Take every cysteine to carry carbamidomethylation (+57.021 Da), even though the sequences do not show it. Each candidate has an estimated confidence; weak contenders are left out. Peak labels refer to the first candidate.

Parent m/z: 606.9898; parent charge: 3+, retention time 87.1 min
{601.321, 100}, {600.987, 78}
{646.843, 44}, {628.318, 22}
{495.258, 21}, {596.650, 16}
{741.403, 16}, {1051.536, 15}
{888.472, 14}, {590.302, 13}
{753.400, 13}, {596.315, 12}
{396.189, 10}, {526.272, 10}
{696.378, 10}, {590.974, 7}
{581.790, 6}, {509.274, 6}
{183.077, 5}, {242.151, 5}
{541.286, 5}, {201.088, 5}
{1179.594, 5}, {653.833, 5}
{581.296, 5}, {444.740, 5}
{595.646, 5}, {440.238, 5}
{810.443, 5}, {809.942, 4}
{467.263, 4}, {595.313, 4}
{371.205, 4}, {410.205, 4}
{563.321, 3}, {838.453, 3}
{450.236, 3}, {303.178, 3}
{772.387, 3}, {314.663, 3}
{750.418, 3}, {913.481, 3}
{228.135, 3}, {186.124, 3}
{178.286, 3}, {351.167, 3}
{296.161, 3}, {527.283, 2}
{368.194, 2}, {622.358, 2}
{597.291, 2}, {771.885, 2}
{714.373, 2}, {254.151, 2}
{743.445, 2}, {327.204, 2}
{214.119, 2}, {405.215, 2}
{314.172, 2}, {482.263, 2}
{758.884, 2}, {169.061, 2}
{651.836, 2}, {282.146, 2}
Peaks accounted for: 303.178: y3 +GAR, 440.238: y4 +H, 541.286: y5 +T, 628.318: y6 +S, 314.663: y6++, 741.403: y7 +I, 371.205: y7++, 888.472: y8 +F, 444.740: y8++, 1051.536: y9 +Y, 526.272: y9++, 1179.594: y10 +Q, 590.302: y10++, 646.843: y11++ +L, 696.378: y12++ +V, 753.400: y13++ +N, 809.942: y14++ +L, 838.453: y15++ +G, 201.088: b2 +E[+14.0157]G, 314.172: b3 +L, 527.283: b5 +NV, 581.296: y10-H2O++, 581.790: y10-NH3++, 183.077: b2-H2O, 296.161: b3-H2O, 410.205: b4-H2O, 509.274: b5-H2O, 622.358: b6-H2O, 750.418: b7-H2O, 913.481: b8-H2O, 600.987: parent-H2O+++, 601.321: parent-NH3+++, 186.124: int. NV-CO, 214.119: int. NV, 228.135: int. LN, 242.151: int. LQ, 327.204: int. LNV, 405.215: int. LQY, 810.443: y14++ M+1
Proposed sequence: E[+14.0157]GLNVLQYFISTHGAR (0.90)
Modifications: methylation on E1
Error: +2.8 ppm
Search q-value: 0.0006
From protein: DNA-directed RNA polymerase subunit beta' (rpoC, P0A8T8)
Residues: 765-780
Taxon: Escherichia coli
Neutral mass: 1817.948 Da
Order not shown by the fragments: G14-R16

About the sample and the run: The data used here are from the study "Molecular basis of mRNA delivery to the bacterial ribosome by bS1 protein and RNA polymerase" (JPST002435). Species sampled: Escherichia coli. enzyme=trypsin. Data were collected with HCD fragmentation on Orbitrap Fusion Lumos.